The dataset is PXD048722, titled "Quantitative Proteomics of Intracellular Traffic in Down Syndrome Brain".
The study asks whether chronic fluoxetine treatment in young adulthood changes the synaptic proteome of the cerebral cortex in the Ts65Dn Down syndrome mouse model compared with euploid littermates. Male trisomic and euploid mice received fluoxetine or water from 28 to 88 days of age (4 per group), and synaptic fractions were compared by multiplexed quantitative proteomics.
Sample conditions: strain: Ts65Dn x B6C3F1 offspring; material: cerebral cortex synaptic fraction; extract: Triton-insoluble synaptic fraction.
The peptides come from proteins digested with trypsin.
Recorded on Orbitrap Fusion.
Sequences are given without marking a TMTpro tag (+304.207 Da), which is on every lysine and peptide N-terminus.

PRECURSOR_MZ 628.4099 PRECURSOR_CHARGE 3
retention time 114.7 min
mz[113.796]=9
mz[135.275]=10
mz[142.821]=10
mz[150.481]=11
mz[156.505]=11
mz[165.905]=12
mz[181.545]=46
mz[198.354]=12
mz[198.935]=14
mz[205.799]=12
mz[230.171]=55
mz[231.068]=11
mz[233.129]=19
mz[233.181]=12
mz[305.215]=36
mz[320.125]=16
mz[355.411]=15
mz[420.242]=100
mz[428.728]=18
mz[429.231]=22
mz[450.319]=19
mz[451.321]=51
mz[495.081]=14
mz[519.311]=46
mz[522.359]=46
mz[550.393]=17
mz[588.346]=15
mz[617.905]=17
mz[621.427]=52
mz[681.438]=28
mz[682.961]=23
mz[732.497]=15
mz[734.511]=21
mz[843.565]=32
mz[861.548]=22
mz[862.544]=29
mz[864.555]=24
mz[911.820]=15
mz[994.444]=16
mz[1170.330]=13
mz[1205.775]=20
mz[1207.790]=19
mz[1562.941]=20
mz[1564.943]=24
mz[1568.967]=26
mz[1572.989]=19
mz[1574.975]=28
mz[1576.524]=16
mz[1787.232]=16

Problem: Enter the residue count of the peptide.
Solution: Its length is 9 residues.

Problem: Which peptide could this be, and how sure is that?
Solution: DVPTKLVAK 99%

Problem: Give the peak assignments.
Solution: cleaved tag 305.215; b1 420.242; y1 451.321; b2 519.311; y2 522.359; y3 621.427; b7++ 681.438; y7++ 682.961; y8++ 732.497; y4 734.511; int(PTKLV) 843.565

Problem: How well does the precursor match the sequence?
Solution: +0.3 ppm, based on a calculated m/z of 628.4097.

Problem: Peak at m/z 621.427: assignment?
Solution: m/z 621.427 = y3; the last 3 residues (VAK), charge 1+.

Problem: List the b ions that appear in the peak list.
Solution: b1, b2 and b7.